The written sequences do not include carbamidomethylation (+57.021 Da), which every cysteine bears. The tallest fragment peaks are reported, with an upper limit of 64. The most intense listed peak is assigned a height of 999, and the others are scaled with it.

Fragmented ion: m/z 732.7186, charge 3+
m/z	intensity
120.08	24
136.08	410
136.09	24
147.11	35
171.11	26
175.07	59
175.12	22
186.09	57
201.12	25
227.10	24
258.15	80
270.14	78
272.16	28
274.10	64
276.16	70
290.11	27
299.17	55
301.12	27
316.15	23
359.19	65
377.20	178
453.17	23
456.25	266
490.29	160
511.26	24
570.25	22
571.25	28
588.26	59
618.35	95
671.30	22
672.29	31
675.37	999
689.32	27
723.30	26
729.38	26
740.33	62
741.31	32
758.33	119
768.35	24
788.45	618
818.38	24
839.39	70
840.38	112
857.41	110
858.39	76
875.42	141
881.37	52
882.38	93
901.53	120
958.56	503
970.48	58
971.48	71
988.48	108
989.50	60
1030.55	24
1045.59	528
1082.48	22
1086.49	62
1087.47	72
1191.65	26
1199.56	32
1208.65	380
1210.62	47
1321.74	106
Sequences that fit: {"SSLDNATSVLYSGLIGQLTEK": "secure"}
Mods: none
Chemical formula: C95H158N24O35
Precursor error: +0.8 ppm
Matched intensity: 80%
Bond coverage: 15 of 20
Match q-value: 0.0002
Observed mass: 2195.134 Da
Residues the ladder does not order: L3-A6, S8-V9
Peaks accounted for:
120.08	24	none
136.08	410	immonium Y
136.09	24	none
147.11	35	y1
171.11	26	internal GL
175.07	59	b2
175.12	22	none
186.09	57	internal NA
201.12	25	internal SL
227.10	24	none
258.15	80	y2-H2O
270.14	78	b3-H2O
272.16	28	none
274.10	64	none
276.16	70	y2
290.11	27	none
299.17	55	internal IGQ
301.12	27	internal DNA
316.15	23	internal SLD
359.19	65	y3-H2O
377.20	178	y3
453.17	23	none
456.25	266	none
490.29	160	y4
511.26	24	none
570.25	22	b6-H2O
571.25	28	b6-NH3
588.26	59	b6
618.35	95	y5
671.30	22	b7-H2O
672.29	31	b7-NH3
675.37	999	y6
689.32	27	b7
723.30	26	none
729.38	26	none
740.33	62	none
741.31	32	none
758.33	119	b8-H2O
768.35	24	none
788.45	618	y7
818.38	24	none
839.39	70	none
840.38	112	none
857.41	110	b9-H2O
858.39	76	b9-NH3
875.42	141	b9
881.37	52	none
882.38	93	none
901.53	120	y8
958.56	503	y9
970.48	58	b10-H2O
971.48	71	b10-NH3
988.48	108	b10
989.50	60	none
1030.55	24	none
1045.59	528	y10
1082.48	22	none
1086.49	62	none
1087.47	72	none
1191.65	26	y11-NH3
1199.56	32	none
1208.65	380	y11
1210.62	47	none
1321.74	106	y12

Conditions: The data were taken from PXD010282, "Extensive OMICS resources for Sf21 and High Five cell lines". Organisms in this study: Spodoptera frugiperda and Trichoplusia ni. Conditions of this sample: strain: High Five; material: cells; extract: tryptic peptides, high pH reversed-phase prefractionated; method: MaxQuant Andromeda peak list, HCD FTMS. The protease used was trypsin. Charge deconvolution was applied to those fragments whose charge was readable.